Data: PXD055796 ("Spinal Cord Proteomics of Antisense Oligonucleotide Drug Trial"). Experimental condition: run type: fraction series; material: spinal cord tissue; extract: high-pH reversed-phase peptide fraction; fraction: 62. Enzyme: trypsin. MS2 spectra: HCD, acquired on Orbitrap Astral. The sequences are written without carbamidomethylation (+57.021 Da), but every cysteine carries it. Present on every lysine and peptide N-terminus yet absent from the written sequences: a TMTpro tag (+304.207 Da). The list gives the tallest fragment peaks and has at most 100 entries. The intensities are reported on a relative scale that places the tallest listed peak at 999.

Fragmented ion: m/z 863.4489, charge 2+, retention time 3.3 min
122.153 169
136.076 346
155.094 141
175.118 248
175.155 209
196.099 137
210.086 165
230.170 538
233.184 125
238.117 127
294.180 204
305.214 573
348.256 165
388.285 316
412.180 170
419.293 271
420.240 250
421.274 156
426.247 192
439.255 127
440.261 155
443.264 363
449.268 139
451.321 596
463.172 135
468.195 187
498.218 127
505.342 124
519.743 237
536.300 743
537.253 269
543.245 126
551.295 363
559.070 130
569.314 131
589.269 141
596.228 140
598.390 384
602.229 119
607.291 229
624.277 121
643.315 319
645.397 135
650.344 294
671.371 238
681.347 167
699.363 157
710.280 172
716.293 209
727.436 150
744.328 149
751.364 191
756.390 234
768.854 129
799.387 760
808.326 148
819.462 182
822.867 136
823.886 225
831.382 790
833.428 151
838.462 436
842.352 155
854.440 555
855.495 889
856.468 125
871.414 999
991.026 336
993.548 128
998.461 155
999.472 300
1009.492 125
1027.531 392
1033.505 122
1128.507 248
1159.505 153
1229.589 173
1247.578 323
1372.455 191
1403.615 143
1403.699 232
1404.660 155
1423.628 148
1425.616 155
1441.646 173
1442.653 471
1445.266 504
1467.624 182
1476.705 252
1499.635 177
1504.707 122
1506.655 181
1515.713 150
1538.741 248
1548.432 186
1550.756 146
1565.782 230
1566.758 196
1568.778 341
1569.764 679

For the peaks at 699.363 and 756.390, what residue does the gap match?
The residue mass of glycine (G) is 57.021, which matches the gap of 57.027.

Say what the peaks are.
imm Y (136.076), cleaved tag (305.214), a2 (421.274), b2 (449.268), y1 (451.321), b3 (536.300), y2 (598.390), a4 (671.371), b4-H2O (681.347), b4 (699.363), y3 (727.436), b5 (756.390), y4-NH3 (838.462), precursor-H2O²⁺ (854.440), y4 (855.495), b6 (871.414), b7 (999.472), y6 (1027.531), b8 (1128.507)

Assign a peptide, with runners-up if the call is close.
GSSYGN(deam)QEFK, probability 0.99

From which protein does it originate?
1-acyl-sn-glycerol-3-phosphate acyltransferase gamma (AGPAT3, Q9NRZ7), residues 364 to 373.